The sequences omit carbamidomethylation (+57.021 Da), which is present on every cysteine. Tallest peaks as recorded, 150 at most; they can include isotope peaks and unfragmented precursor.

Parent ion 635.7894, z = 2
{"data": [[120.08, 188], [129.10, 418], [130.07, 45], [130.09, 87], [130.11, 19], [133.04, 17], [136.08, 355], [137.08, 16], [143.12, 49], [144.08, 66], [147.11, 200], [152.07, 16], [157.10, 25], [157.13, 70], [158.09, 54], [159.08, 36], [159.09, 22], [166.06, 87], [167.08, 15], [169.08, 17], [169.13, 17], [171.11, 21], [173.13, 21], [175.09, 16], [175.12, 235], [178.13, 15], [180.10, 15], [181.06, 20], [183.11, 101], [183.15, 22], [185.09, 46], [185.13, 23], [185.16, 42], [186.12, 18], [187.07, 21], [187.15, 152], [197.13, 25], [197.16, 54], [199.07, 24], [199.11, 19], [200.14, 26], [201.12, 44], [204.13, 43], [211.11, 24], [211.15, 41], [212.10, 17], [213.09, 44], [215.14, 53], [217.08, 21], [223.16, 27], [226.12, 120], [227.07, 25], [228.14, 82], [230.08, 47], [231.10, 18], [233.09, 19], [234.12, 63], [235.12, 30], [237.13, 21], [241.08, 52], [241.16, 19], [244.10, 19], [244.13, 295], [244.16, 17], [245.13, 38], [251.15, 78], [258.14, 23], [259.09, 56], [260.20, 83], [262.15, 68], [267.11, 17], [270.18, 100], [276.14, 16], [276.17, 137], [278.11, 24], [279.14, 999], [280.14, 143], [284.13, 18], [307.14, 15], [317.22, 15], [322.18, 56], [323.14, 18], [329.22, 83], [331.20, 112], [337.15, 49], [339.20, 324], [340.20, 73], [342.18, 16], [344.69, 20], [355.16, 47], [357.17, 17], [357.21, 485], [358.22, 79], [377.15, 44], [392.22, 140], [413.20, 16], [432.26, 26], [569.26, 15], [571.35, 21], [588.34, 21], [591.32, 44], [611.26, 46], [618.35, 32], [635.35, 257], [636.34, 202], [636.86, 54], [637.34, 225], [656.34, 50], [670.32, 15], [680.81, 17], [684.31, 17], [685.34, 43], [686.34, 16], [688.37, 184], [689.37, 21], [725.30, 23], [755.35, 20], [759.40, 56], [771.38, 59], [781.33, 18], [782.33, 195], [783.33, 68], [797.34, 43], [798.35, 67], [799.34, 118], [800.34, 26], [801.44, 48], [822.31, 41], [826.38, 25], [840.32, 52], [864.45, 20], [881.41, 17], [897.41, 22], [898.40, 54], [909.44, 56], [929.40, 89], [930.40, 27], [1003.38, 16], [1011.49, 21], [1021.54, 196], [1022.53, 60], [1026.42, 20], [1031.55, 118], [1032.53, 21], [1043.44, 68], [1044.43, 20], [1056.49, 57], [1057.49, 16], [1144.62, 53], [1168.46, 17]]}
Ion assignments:
y1 175.12
y2 322.18
y4 611.26
y5 725.30
y6 782.33
y7 929.40
y8 1043.44
b2 228.14
b3 342.18
y1-NH3 158.09
y8-NH3 1026.42
b2-NH3 211.11
a2 200.14
imm(F) 120.08
imm(C(cam)) 133.04
y6 isotope 783.33
y7 isotope 930.40
Leading candidate: LNNFGNCEFR
Assignment confidence: fairly confident, 90%
Modifications: only the fixed ones
Elemental formula: C54H79N17O17S
Theoretical neutral mass: 1269.5561 Da
Share of listed intensity explained: 12%
Backbone bonds with an ion: 7 of 9
Organism: Arabidopsis thaliana
Measured neutral mass: 1269.564 Da
Order not shown by the fragments: L1-N2, C7-E8

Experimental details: In terms of species, the sample is from Arabidopsis thaliana. Sample details: strain: Col-0; genotype: wild type; material: seedlings (cotyledons); treatment: lincomycin; time: 6 days after sowing; extract: soluble protein fraction. Enzyme: trypsin. What were the spectra measured on? Q Exactive.